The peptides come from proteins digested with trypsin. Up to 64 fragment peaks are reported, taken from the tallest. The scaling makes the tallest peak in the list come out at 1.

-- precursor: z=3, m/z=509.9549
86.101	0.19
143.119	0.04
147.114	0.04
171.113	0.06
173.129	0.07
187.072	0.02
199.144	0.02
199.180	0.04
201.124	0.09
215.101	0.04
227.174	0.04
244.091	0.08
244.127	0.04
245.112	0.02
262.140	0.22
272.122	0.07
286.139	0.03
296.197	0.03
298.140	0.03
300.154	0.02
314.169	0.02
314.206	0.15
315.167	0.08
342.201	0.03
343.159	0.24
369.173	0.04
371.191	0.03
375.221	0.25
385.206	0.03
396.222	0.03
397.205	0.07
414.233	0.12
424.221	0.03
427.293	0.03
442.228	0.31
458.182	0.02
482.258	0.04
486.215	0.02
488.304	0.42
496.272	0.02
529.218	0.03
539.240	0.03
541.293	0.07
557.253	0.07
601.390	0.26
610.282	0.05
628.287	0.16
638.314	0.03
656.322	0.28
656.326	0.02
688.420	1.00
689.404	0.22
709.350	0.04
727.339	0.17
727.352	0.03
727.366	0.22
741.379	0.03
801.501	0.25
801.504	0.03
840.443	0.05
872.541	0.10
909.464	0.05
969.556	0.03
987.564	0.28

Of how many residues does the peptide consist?
The peptide is 15 residues long.

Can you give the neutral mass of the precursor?
With 1.00728 as the proton mass, (m/z − 1.00728) × 3 = 1526.843 Da.

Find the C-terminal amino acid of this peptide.
K (lysine).

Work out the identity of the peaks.
y6 (688.42) | y4 (488.30) | b5 (442.23) | y9 (987.56) | y5 (601.39) | y3 (375.22) | b4 (343.16) | y2 (262.14) | b8 (727.37) | LSI internal (314.21) | a5 (414.23) | y8 (872.54) | LS internal (201.12) | AGD internal (244.09) | a4 (315.17) | LS-CO internal (173.13) | GDV internal (272.12) | b6 (541.29) | b2 (171.11) | b10-H2O (909.46) | b9 (840.44) | DV internal (215.10) | a2 (143.12) | II-CO internal (199.18) | y2-H2O (244.13) | II internal (227.17) | y1 (147.11) | b8-H2O (709.35) | GDVV internal (371.19) | LSI-H2O internal (296.20) | LSII internal (427.29) | y9-H2O (969.56) | b5-H2O (424.22) | VDA internal (286.14) | VVDA internal (385.21) | IID internal (342.20) | y7 (801.50) | b7-H2O (638.31) | DA internal (187.07) | VV internal (199.14) | DVV internal (314.17) | DAL internal (300.15) | b7 (656.33) | y2-NH3 (245.11)

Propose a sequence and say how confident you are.
VAGDVVDALSIIIDK - 99%

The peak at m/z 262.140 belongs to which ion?
The peak at m/z 262.140 is the ion y2, which here means the last 2 residues (DK), charge 1+.

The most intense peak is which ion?
At m/z 688.420: y6, corresponding to the last 6 residues (SIIIDK), charge 1+.

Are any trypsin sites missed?
Zero.

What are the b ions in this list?
b2, b4, b5, b6, b7, b8 and b9.